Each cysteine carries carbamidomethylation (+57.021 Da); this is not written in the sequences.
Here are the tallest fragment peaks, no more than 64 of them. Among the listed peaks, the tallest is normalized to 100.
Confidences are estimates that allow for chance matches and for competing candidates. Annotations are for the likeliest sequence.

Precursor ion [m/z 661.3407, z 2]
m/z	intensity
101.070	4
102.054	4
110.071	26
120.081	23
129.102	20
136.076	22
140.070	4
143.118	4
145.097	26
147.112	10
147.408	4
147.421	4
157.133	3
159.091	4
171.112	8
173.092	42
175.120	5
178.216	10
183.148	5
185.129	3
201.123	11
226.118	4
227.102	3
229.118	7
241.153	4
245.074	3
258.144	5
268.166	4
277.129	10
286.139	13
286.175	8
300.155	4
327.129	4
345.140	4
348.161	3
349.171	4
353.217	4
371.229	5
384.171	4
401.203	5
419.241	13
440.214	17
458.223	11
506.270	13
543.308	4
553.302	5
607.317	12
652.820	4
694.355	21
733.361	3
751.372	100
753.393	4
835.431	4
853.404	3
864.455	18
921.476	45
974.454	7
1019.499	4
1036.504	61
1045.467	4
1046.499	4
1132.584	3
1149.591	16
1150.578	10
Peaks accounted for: 175.120 is y1 | 419.241 is y3 | 506.270 is y4 | 607.317 is y5 | 694.355 is y6 | 751.372 is y7 | 864.455 is y8 | 921.476 is y9 | 1036.504 is y10 | 1149.591 is y11 | 173.092 is b2 | 286.175 is b3 | 401.203 is b4 | 458.223 is b5 | 733.361 is y7-H2O | 268.166 is b3-H2O | 440.214 is b5-H2O | 553.302 is b6-H2O | 145.097 is a2 | 652.820 is precursor-NH3²⁺ | 143.118 is internal GL-CO | 157.133 is internal AI-CO | 171.112 is internal GL | 185.129 is internal AI | 201.123 is internal ID-CO | 229.118 is internal ID | 258.144 is internal LGS | 286.139 is internal IDG | 300.155 is internal AID | 120.081 is imm F | 1150.578 is y11 iso1
Top hit: TAIDGLGSTSPFR (prob. 99%)
Formula: C57H92N16O20
Monoisotopic mass: 1320.6674 Da
Error: -0.4 ppm
Matched intensity: 72%
Bonds covered: 10 of 12
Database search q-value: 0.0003
Order taken from the database: T1-A2, P11-F12

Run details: Sample details: run type: standard; material: synthetic tryptic peptide pool. The fragmentation method was HCD, and the measurements were made on Orbitrap Fusion ETD. No biological sample was used; the peptides were synthesised.